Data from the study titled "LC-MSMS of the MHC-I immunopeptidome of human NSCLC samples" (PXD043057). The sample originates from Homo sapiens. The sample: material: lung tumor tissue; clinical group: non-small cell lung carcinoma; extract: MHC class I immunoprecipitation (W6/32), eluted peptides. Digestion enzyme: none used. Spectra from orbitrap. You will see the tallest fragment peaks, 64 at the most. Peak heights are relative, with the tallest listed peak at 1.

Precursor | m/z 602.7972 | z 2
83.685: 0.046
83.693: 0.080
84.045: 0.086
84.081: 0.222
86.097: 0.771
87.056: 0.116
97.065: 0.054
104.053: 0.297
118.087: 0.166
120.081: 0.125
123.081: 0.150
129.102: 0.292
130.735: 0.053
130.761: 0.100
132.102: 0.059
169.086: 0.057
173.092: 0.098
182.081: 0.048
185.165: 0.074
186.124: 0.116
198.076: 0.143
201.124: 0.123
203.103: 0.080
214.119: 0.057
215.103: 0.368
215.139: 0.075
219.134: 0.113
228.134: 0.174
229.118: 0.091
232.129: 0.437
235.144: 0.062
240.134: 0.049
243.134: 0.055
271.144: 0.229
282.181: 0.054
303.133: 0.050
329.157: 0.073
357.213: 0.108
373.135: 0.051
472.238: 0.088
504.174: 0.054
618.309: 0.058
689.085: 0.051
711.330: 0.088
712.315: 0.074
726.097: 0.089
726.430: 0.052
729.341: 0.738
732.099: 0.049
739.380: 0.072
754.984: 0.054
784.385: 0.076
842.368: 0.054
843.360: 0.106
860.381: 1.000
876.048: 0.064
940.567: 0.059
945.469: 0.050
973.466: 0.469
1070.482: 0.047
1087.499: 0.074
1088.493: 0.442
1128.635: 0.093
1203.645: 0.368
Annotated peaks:
  118.087 y1 +V
  232.129 y2 +N
  357.213 b3 +KEV
  472.238 b4 +D
  729.341 b6 +EQ
  860.381 b7 +M
  973.466 b8 +L
  1087.499 b9 +N
  214.119 y2-H2O
  215.103 y2-NH3
  240.134 b2-H2O
  711.330 b6-H2O
  712.315 b6-NH3
  842.368 b7-H2O
  843.360 b7-NH3
  1070.482 b9-NH3
  945.469 a8
  201.124 internal EV-CO
  228.134 internal LN
  229.118 internal EV
  373.135 internal DEQ
  504.174 internal DEQM
  84.045 E-H2O immonium
  84.081 K-NH3 immonium
  86.097 L/I immonium
  87.056 N immonium
  104.053 M immonium
Plausible peptides: {"KEVDEQMLNV": "99%"}
PTMs: none; Precursor mass error: -0.6 ppm; Matched intensity: 61%; Backbone bonds with an ion: 6 of 9; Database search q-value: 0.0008